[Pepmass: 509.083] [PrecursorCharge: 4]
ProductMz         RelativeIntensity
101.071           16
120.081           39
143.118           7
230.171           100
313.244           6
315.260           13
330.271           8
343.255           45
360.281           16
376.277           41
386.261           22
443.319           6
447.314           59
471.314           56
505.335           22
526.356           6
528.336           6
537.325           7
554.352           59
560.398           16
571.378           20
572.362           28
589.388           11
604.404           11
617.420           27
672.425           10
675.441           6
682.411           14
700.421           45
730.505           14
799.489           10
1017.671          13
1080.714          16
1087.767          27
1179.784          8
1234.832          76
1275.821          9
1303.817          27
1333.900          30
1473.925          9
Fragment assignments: 376.277 is y1 +K(tmt) | 447.314 is y2 +A | 560.398 is y3 +L | 617.420 is y4 +G | 730.505 is y5 +L | 1087.767 is y6 +K(tmt) | 1234.832 is y7 +F | 1333.900 is y8 +V | 343.255 is b1 +(tmt)-L | 471.314 is b2 +Q | 572.362 is b3 +T | 700.421 is b4 +Q | 799.489 is b5 +V | 1303.817 is b7 +FK(tmt) | 1473.925 is b9 +LG | 554.352 is b3-H2O | 682.411 is b4-H2O | 315.260 is a1 | 443.319 is a2 | 672.425 is a4 | 1275.821 is a7 | 505.335 is internal FK(tmt) | 604.404 is internal VFK(tmt) | 675.441 is internal FK(tmt)LG | 101.071 is immonium Q | 120.081 is immonium F | 230.171 is tag ion
Putative peptide: (tmt)-LQTQVFK(tmt)LGLAK(tmt) (99%)
Molecular formula: C87[13C]12H168N19[15N]3O22; Matched intensity: 85%; Backbone bonds with an ion: 11 of 11; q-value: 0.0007; From protein: Small ribosomal subunit protein uS4 (RPS9, P46781); Organism: Homo sapiens; Measured neutral mass: 2032.303 Da; Order not fixed by the main ion series: none

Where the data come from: The sample under study is from Homo sapiens. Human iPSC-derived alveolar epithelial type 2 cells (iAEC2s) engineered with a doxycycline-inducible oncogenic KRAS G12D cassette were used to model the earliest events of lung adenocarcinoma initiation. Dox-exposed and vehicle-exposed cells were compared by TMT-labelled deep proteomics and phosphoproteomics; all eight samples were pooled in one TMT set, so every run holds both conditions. Proteins were cut into peptides with trypsin. Mass spectrometer used: Q Exactive HF-X. Fragment m/z values are singly charged equivalents where a charge could be assigned, and as recorded otherwise.